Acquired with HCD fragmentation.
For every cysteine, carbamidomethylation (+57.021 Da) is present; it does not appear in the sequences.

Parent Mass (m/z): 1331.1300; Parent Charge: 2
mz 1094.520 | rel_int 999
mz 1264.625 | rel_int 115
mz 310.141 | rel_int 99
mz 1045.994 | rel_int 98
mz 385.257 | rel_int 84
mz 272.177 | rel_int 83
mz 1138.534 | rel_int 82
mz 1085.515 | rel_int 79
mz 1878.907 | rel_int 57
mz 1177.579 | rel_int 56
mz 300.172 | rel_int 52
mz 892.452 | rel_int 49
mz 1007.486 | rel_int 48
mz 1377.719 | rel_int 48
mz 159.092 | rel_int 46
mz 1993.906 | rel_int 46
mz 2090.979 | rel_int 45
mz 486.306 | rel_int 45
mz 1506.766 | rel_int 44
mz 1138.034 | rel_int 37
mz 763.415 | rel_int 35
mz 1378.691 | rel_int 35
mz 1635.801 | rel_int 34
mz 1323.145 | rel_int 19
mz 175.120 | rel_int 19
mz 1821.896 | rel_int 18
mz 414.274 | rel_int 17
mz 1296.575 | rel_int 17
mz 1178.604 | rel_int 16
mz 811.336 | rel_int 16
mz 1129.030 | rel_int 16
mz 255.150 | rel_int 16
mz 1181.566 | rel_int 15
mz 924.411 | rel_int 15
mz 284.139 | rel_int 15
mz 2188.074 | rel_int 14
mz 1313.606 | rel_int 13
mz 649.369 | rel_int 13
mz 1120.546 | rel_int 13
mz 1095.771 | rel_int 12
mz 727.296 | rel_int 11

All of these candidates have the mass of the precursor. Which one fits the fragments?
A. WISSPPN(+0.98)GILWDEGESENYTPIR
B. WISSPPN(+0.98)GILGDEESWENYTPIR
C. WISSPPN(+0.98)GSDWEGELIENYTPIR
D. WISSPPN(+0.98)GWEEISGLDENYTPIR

Answer D: WISSPPN(+0.98)GWEEISGLDENYTPIR. b and y ions matched to peaks: 15 for A, 15 for B, 15 for C and 21 for D.

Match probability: 0.99
Ions assigned:
mz,ion
159.09,immonium W
175.12,y1
272.18,a2
300.17,b2
310.14,internal-PPN(+0.98)
385.26,y3
486.31,y4
649.37,y5
763.42,y6
892.45,y7
1007.49,y8
1045.99,y18 2+
1085.52,y19-H2O 2+
1094.52,y19 2+
1129.03,y20-H2O 2+
1138.03,y20 2+
1138.53,y20 2+ isotope
1177.58,y10
1181.57,y21 2+
1264.63,y11
1377.72,y12
1506.77,y13
1635.80,y14
1821.90,y15
1878.91,y16
1993.91,y17
2090.98,y18
2188.07,y19